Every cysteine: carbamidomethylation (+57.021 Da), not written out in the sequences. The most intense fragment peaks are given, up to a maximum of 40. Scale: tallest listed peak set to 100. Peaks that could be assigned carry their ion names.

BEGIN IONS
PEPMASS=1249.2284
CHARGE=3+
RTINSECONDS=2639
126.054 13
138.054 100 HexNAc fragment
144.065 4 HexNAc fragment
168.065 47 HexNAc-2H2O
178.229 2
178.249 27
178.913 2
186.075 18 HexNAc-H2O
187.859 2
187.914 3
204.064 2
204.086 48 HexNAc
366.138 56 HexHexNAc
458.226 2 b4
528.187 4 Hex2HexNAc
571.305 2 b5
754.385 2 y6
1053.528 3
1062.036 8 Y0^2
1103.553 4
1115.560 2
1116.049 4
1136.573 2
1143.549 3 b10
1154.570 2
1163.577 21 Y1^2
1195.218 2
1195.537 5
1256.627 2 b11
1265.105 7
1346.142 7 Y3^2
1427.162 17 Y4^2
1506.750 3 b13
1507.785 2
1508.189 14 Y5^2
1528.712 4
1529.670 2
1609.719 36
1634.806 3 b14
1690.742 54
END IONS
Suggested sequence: VDKDLQSLEDILHQVEN[Glycan:HexNAc4Hex5]K - highly likely
Molecular formula: C153H253N29O78
Explained intensity: 67%
Bond coverage: 7 of 17
Protein's organism: Homo sapiens

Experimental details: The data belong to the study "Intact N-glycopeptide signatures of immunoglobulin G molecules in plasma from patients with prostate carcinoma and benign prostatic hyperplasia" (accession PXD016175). Organism(s): Homo sapiens. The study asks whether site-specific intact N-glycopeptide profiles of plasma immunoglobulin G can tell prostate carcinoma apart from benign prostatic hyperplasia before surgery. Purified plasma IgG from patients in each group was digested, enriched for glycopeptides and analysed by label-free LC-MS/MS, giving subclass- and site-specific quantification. Sample details: material: blood plasma, purified IgG; clinical group: benign prostatic hyperplasia; extract: HILIC N-glycopeptide enrichment. Protein digestion was performed with trypsin. The mass spectrometer used was Orbitrap Fusion Lumos, with HCD as the fragmentation method.